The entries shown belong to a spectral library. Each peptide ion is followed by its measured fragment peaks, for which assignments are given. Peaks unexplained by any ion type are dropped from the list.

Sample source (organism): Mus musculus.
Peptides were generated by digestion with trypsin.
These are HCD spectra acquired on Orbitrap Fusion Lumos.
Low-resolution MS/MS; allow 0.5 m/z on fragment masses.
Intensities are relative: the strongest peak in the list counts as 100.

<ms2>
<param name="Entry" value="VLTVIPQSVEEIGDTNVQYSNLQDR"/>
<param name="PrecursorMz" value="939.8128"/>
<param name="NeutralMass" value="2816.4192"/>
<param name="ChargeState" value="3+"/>
<mz_values>175.20 185.13 213.16 290.16 296.16 314.15 385.27 395.21 396.29 413.25 414.17 508.34 526.34 531.25 645.30 646.23 732.27 733.30 895.39 896.47 1006.46 1023.47 1024.42</mz_values>
<intensity_values>36 33 32 17 79 68 23 92 32 61 18 28 16 13 30 14 96 37 100 63 15 33 18</intensity_values>
<ann>"y1" "a2" "b2" "y2" "b3-H2O" "b3" "a4" "b4-H2O" "b4-H2O iso1" "b4" "b4 iso1" "b5-H2O" "b5" "y4" "y5" "y5 iso1" "y6" "y6 iso1" "y7" "y7 iso1" "y8-NH3" "y8" "y8 iso1"</ann>
</ms2>
Est. probability: 99%